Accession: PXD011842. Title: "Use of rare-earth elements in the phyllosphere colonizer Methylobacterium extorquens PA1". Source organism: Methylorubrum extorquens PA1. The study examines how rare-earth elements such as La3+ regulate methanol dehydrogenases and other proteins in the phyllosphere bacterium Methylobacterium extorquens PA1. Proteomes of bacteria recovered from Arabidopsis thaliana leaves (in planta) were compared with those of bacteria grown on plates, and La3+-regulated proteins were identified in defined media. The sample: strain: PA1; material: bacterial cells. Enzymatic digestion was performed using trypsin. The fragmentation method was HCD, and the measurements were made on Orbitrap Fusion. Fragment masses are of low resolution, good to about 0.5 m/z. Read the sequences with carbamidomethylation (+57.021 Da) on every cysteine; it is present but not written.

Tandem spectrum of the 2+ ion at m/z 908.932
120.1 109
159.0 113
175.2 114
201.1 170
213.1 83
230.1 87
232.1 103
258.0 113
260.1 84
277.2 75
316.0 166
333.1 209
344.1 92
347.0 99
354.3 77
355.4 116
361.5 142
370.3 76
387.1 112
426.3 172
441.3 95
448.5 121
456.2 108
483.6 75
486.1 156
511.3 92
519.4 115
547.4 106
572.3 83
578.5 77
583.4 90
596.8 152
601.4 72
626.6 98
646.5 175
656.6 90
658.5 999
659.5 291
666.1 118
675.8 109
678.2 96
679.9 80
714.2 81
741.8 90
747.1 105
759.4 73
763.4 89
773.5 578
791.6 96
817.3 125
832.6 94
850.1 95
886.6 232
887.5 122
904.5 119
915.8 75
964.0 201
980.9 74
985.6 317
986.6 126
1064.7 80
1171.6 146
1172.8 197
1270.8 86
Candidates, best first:
1. ADAECVWVLDPIDGTR - 0.99
Modified residues: only the fixed ones
Cleavages seen: 10 of 15
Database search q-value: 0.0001
Measured neutral mass: 1815.849 Da
Order not fixed by the main ion series: A1-E4, P11-I12, G14-T15
Labelled peaks:
y1 175.2
a3 230.1
y3 333.1
b4-NH3 370.3
b4 387.1
y4 448.5
a5 519.4
b5 547.4
b6 646.5
y6 658.5
y6 isotope 659.5
y7 773.5
b7 832.6
y8 886.6
y8 isotope 887.5
y9 985.6
y9 isotope 986.6
y10 1171.6
y11 1270.8